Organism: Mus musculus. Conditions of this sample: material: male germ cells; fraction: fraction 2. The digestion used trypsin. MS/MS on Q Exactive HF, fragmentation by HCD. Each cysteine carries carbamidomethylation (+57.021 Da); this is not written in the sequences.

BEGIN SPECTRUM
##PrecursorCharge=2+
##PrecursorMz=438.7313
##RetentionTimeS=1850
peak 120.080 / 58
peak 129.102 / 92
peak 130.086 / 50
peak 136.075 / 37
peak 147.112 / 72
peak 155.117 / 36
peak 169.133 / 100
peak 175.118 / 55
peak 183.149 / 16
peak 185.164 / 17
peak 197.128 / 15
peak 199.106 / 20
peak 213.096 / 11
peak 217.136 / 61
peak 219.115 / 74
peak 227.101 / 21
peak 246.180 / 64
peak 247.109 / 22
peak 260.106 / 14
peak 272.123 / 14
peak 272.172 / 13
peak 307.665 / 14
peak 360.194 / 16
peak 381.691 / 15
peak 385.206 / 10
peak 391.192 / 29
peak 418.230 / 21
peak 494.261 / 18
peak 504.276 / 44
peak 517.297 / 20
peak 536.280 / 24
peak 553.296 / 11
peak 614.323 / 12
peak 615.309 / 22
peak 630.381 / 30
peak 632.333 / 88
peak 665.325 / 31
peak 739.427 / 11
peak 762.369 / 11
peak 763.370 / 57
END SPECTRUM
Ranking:
#1 IMQLSER | 99%
Elemental formula: C36H65N11O12S
Theoretical neutral mass: 875.4535 Da
Error: -6.2 ppm
Share of listed intensity explained: 28%
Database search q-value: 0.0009
Source protein: Putative deoxyribonuclease TATDN3 (Tatdn3, Q3U1C6)
Location: 49-55
Organism: Mus musculus
Measured neutral mass: 875.448 Da
Order not shown by the fragments: S5-E6
Fragment ions: 632.333 (y5); 217.136 (a2); 763.370 (y6); 175.118 (y1); 504.276 (y4); 391.192 (y3); 615.309 (y5-17); 307.665 (y5-18^2); 614.323 (y5-18)
Apparently also in the isolation window: M[+15.9949]VLVGDVK [z=2] - 147.112 (y1); 246.180 (y2); 247.109 (b2); 360.194 (b3); 418.230 (y4); 517.297 (y5); 630.381 (y6)